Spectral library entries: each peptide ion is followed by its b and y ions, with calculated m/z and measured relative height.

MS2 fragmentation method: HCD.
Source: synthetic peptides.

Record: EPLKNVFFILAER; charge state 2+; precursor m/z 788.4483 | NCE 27
[175.119, 14](y1) [227.103, 5](b2) [304.162, 5](y2) [340.187, 4](b3) [375.199, 16](y3)
[468.282, 7](b4) [488.283, 18](y4) [582.325, 5](b5) [601.367, 15](y5) [618.859, 33](y10++)
[675.401, 16](y11++) [681.393, 9](b6) [723.927, 48](y12++) [748.435, 31](y6) [828.461, 3](b7)
[895.504, 79](y7) [975.530, 2](b8) [994.572, 44](y8) [1088.614, 5](b9) [1108.615, 100](y9)
[1236.710, 21](y10) [1349.794, 8](y11) [1401.778, 2](b12)

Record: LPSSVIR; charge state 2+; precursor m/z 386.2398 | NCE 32
[175.119, 12](y1) [211.144, 5](b2) [288.203, 4](y2) [329.698, 53](y6++) [387.271, 4](y3)
[474.303, 30](y4) [484.277, 1](b5) [561.336, 100](y5) [658.388, 39](y6)

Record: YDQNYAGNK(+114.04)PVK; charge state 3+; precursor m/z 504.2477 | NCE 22
[147.113, 17](y1) [246.181, 4](y2) [279.098, 36](b2) [293.190, 4](y4++) [343.234, 47](y3)
[350.211, 8](y5++) [378.722, 25](y6++) [407.156, 8](b3) [414.240, 15](y7++) [495.772, 14](y8++)
[521.199, 37](b4) [552.793, 16](y9++) [584.755, 9](b9++) [585.372, 16](y4) [616.823, 51](y10++)
[674.336, 78](y11++) [684.262, 60](b5) [699.415, 16](y5) [755.299, 11](b6) [756.436, 100](y6)
[812.321, 5](b7) [827.473, 25](y7) [926.364, 3](b8) [990.537, 4](y8)

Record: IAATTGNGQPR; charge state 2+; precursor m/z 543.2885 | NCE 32
[175.119, 3](y1) [185.128, 91](b2) [256.166, 26](b3) [272.172, 24](y2) [357.213, 6](b4)
[365.186, 11](y7++) [400.230, 3](y3) [415.709, 6](y8++) [451.228, 2](y9++) [457.252, 15](y4)
[458.261, 2](b5) [571.295, 17](y5) [628.316, 78](y6) [629.325, 18](b7) [729.364, 87](y7)
[814.405, 1](b9) [830.411, 71](y8) [901.449, 100](y9) [972.486, 44](y10)

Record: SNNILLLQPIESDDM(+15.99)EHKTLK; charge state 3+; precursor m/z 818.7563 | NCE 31
[147.113, 11](y1) [202.082, 90](b2) [260.197, 4](y2) [316.125, 68](b3) [361.245, 15](y3)
[429.209, 40](b4) [489.340, 5](y4) [542.293, 12](b5) [626.398, 9](y5) [655.377, 10](b6)
[674.806, 10](y11++) [731.348, 3](y12++) [779.875, 100](y13++) [843.904, 12](y14++) [900.446, 20](y15++)
[902.476, 9](y7) [956.988, 24](y16++) [1013.530, 40](y17++) [1017.503, 10](y8) [1070.072, 3](y18++)
[1132.530, 5](y9) [1219.562, 8](y10) [1348.605, 11](y11) [1558.742, 26](y13)

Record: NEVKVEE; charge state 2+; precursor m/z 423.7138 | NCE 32
[148.060, 100](y1) [244.093, 33](b2) [277.103, 16](y2) [343.161, 14](b3) [376.171, 13](y3)
[504.266, 87](y4) [603.335, 51](y5) [732.377, 11](y6)